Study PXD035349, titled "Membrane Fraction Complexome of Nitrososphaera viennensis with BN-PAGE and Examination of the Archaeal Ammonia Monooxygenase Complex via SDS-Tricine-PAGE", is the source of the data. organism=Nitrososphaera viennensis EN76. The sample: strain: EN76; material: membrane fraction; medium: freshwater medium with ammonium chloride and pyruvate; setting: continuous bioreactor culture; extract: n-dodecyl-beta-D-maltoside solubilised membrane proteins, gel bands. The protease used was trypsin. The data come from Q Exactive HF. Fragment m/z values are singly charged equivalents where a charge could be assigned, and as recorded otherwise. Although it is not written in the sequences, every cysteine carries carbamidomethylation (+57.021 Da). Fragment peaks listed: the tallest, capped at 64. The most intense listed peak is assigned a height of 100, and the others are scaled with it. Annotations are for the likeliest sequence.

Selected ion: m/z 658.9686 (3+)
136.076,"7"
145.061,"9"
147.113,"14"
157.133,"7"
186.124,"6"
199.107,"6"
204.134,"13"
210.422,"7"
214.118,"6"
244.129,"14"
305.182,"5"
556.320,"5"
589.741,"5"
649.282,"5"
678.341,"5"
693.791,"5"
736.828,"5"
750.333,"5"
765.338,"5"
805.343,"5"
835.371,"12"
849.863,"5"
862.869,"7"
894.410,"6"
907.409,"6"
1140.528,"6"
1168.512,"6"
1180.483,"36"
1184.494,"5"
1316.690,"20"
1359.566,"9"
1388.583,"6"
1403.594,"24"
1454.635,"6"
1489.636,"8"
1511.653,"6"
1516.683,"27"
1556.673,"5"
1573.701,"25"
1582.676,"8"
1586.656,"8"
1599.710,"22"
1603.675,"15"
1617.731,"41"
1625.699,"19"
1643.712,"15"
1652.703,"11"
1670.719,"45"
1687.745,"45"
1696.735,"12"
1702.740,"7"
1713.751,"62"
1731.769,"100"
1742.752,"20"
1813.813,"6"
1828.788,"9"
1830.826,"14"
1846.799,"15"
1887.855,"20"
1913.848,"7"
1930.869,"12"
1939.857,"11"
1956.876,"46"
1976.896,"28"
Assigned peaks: y1 (147.113) | y2 (204.134) | y3 (305.182) | y7 (678.341) | y14 (1403.594) | y15 (1516.683) | y16 (1617.731) | y17 (1731.769) | y18 (1830.826) | y19 (1887.855) | b2 (145.061) | b3 (244.129) | b12 (1168.512) | b16 (1556.673) | b17 (1670.719) | b19 (1828.788) | y2-H2O (186.124) | y14-NH3++ (693.791) | y15-NH3++ (750.333) | y16-H2O (1599.710) | y17-H2O (1713.751) | y18-NH3 (1813.813) | y18-NH3++ (907.409) | b17-H2O (1652.703) | a12 (1140.528) | int. VN (214.118)
First choice: SGVNTLTTAVGEETGTNTGK + a calcium ion in place of two protons (+37.947 Da) (site open) - 0.90